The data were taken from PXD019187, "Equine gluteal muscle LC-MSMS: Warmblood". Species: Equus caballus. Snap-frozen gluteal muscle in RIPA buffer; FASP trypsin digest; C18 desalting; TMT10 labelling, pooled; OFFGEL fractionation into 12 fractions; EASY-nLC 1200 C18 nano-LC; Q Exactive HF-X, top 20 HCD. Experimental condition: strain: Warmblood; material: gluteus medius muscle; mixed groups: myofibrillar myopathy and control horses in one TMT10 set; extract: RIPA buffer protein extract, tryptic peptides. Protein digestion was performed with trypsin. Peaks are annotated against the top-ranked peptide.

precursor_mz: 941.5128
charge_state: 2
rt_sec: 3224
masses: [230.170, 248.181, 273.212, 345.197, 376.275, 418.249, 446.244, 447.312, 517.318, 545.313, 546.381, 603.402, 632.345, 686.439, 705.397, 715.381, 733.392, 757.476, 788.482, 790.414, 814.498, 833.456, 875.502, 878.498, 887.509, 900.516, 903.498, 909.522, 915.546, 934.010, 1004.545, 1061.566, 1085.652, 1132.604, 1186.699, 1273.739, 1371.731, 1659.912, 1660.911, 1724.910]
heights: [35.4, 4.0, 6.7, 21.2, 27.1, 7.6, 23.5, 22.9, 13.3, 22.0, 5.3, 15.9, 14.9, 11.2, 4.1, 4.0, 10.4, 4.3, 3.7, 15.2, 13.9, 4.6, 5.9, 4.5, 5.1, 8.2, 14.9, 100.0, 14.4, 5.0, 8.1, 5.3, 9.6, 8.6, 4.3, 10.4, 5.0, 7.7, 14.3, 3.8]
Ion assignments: 230.170 is cleaved tag; 345.197 is b1; 376.275 is y1; 418.249 is a2; 446.244 is b2; 447.312 is y2; 517.318 is a3; 545.313 is b3; 546.381 is y3; 603.402 is y4; 632.345 is b4; 686.439 is y5-CH4SO; 705.397 is a5; 715.381 is b5-H2O; 733.392 is b5; 757.476 is y6-CH4SO; 790.414 is b6; 814.498 is y7-CH4SO; 875.502 is a7; 878.498 is y7; 903.498 is b7; 909.522 is parent-CH4SO^2; 915.546 is y8-CH4SO; 1004.545 is b8; 1061.566 is b9; 1085.652 is y10-CH4SO; 1132.604 is b10; 1186.699 is y11-CH4SO; 1273.739 is y12-CH4SO; 1371.731 is b13-CH4SO
Peptide matches:
1. [+229.1629]-DTVSTGLTGAM[+15.9949]GVAK[+229.1629]	confident
Molecular formula: C74[13C]8H142N18[15N]2O27S
Theoretical neutral mass: 1881.0283 Da
Error: -9.2 ppm
Explained intensity: 88%
Bond coverage: 14 of 14
Source protein: Perilipin-4 (PLIN4, A0A3Q2LFC7)
Species: Equus caballus
Neutral mass: 1881.011 Da
Order not fixed by the main ion series: none